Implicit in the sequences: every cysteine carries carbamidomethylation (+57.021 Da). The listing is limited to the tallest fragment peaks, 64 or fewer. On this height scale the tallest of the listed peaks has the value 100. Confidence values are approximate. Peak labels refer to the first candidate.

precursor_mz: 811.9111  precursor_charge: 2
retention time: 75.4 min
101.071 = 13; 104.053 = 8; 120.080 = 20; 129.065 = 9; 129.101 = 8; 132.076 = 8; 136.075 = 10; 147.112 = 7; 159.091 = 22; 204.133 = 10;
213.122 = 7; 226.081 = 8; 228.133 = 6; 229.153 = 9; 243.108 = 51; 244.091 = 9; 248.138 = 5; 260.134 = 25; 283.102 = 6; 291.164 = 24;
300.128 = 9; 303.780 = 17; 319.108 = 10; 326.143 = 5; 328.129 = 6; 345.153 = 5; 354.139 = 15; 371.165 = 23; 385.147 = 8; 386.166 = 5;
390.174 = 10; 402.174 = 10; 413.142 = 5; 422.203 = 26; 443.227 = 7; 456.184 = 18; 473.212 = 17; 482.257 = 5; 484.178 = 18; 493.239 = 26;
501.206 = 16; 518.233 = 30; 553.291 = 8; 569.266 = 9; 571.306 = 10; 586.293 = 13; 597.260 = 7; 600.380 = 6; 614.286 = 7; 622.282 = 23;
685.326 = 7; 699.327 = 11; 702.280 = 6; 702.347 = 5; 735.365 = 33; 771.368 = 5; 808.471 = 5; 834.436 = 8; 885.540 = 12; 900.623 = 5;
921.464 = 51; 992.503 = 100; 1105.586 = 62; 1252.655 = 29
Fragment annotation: 992.503 is y(10) | 1105.586 is y(11) | 243.108 is b(3) | 921.464 is y(9) | 735.365 is y(7) | 518.233 is b(5) | 1252.655 is y(12) | 493.239 is y(5) | 422.203 is y(4) | 291.164 is y(3) | 371.165 is b(4) | 622.282 is y(6) | 120.080 is immonium F | 501.206 is b(5)-NH3 | 354.139 is b(4)-NH3 | 101.071 is a(2) | 204.133 is y(2) | 390.174 is NQF internal | 129.065 is b(2) | 300.128 is GNQ internal | 834.436 is y(8) | 226.081 is b(3)-NH3 | 553.291 is y(11)++ | 129.101 is y(1)-H2O | 104.053 is immonium M | 614.286 is b(6)-NH3 | 685.326 is b(7)-NH3 | 147.112 is y(1) | 771.368 is b(8)-H2O | 702.347 is b(7)
Peptide matches:
#1 AGNQFIASVLEAMSGK (0.99)
Chemical formula: C70H115N19O23S
Calculated mass: 1621.8134 Da
Precursor mass error: -3.5 ppm
Explained intensity: 67%
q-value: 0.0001
Protein: Malate dehydrogenase (LOC116287870, A0A6P8H4G2)
Precursor neutral mass: 1621.808 Da
Specificity: one end was not made by the enzyme
Order not fixed by the main ion series: A1-G2

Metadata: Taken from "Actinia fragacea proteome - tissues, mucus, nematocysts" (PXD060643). Derived from Actinia fragacea. Recorded for this sample: extract: SDT buffer protein extract, trypsin digest. Proteins were cut into peptides with trypsin. Instrument used: Q Exactive HF. Fragmentation used: HCD.